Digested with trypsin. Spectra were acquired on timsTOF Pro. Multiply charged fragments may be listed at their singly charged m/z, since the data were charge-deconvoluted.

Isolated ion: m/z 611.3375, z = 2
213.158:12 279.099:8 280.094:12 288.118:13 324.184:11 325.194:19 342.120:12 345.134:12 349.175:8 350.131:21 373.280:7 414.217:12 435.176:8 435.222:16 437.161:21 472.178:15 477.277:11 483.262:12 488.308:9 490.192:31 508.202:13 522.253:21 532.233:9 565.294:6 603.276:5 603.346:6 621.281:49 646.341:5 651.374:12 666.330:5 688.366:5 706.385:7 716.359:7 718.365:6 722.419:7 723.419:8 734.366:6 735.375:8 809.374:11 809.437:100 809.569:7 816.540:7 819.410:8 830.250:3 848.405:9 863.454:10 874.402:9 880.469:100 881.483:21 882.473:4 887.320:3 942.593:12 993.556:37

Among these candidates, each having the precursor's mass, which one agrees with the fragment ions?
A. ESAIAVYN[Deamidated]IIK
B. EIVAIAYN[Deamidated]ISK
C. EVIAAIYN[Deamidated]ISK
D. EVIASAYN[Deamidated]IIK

Answer: D, EVIASAYN[Deamidated]IIK. Matches among the b and y ions: 5 for A, 2 for B, 3 for C and 8 for D.

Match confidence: confident, 98%
Marked peaks:
int. AYN[Deamidated]: 350.131
y3: 373.280
y4: 488.308
y5: 651.374
b7-H2O: 716.359
y6: 722.419
b7: 734.366
y7: 809.437
y8-NH3: 863.454
y8: 880.469
y9: 993.556